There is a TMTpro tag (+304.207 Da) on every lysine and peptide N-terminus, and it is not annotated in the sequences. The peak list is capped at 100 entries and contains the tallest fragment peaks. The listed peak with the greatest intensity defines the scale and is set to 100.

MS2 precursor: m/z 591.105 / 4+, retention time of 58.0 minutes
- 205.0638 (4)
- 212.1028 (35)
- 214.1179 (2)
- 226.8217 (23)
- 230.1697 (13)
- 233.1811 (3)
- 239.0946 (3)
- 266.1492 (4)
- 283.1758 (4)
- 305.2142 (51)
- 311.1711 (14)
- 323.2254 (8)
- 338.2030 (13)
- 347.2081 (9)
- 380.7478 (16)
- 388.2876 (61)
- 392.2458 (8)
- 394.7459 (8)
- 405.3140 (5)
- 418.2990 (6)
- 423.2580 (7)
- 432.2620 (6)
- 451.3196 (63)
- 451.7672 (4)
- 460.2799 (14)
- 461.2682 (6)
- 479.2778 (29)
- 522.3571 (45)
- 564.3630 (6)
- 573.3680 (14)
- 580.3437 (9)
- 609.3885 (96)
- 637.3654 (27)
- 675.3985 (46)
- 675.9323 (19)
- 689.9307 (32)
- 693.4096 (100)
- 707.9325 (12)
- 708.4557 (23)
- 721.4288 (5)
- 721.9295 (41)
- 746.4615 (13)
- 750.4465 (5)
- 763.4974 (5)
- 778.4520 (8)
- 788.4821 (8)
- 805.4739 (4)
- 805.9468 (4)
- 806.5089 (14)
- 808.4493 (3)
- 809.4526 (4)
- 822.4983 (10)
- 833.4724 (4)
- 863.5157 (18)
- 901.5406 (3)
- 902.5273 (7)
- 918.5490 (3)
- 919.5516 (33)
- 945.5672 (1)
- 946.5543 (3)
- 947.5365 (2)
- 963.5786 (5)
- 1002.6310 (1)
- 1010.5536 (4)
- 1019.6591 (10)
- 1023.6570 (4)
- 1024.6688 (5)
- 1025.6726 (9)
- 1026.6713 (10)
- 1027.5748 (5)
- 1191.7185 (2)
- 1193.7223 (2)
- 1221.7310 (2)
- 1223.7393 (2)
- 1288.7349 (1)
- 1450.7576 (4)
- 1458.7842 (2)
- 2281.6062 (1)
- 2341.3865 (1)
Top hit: SSLTIGM[Oxidation]KPNVSAK
How sure: near certain
Modified residues: oxidation on M7
Calculated monoisotopic mass: 2360.3919 Da
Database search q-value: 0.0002
Organism: Bdellovibrio bacteriovorus
Observed mass: 2360.391 Da
Peak assignments:
* 451.3196 = y1+ +K
* 522.3571 = y2+ +A
* 609.3885 = y3+ +S
* 708.4557 = y4+ +V
* 822.4983 = y5+ +N
* 919.5516 = y6+ +P
* 460.2799 = y6++
* 778.4520 = y9++ +GM[Oxidation]K
* 392.2458 = b1+ +S
* 479.2778 = b2+ +S
* 693.4096 = b4+ +LT
* 863.5157 = b6+ +IG
* 1010.5536 = b7+ +M[Oxidation]
* 721.9295 = b8++ +K
* 805.4739 = y5-NH3+
* 901.5406 = y6-H2O+
* 902.5273 = y6-NH3+
* 451.7672 = y6-NH3++
* 746.4615 = y9-CH4SO++
* 461.2682 = b2-H2O+
* 675.3985 = b4-H2O+
* 788.4821 = b5-H2O+
* 946.5543 = b7-CH4SO+
* 947.5365 = b13-NH3++
* 564.3630 = a3+
* 205.0638 = internal-GM[Oxidation]
* 212.1028 = internal-PN
* 214.1179 = internal-NV
* 311.1711 = internal-PNV
* 580.3437 = internal-M[Oxidation]K
* 637.3654 = internal-GM[Oxidation]K
* 750.4465 = internal-IGM[Oxidation]K
* 305.2142 = whole tag

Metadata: The sample under study is from Bdellovibrio bacteriovorus HD100. Conditions of this sample: strain: HD100 and K-12 MG1655; material: cell pellet; genotype: wild type; medium: Ca/HEPES buffer. The enzyme used for digestion was trypsin. Instrument of acquisition: Orbitrap Fusion Lumos.